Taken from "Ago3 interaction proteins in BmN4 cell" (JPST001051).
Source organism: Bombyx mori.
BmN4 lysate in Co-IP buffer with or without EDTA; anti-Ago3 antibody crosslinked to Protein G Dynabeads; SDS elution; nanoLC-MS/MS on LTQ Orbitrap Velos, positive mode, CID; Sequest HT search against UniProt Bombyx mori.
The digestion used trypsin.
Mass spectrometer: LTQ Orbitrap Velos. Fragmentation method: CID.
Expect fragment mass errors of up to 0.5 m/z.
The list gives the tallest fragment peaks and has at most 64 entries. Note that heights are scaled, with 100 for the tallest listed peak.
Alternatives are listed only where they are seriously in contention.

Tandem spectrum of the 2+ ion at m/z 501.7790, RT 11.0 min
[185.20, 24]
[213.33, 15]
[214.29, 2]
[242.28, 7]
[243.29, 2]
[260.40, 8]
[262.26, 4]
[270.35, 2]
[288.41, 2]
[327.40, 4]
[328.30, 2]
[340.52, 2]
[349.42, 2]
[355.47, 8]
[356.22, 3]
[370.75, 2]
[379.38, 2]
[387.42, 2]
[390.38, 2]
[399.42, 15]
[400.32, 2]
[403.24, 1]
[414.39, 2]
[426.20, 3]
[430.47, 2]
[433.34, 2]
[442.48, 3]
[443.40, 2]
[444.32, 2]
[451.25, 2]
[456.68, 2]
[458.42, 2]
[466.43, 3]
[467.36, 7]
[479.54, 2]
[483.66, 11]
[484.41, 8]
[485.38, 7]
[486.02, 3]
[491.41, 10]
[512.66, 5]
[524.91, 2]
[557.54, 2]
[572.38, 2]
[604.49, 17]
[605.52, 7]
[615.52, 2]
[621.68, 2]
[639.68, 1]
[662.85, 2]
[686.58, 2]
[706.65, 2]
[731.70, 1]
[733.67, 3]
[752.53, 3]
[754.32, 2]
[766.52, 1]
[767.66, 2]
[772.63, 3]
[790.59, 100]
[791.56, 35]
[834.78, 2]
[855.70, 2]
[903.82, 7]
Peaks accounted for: 262.26 is y2 | 390.38 is y3 | 491.41 is y4 | 604.49 is y5 | 733.67 is y6 | 790.59 is y7 | 213.33 is b2 | 399.42 is b4 | 772.63 is y7-H2O | 185.20 is a2 | 242.28 is a3 | 400.32 is b4 13C | 605.52 is y5 13C | 791.56 is y7 13C
Assignment: VLGELTQDK
Assignment confidence: firm, 99%
Chemical formula: C43H75N11O16; Precursor mass error: +4.1 ppm; Bonds covered: 6 of 8; Observed mass: 1001.543 Da; Order not shown by the fragments: V1-L2, D8-K9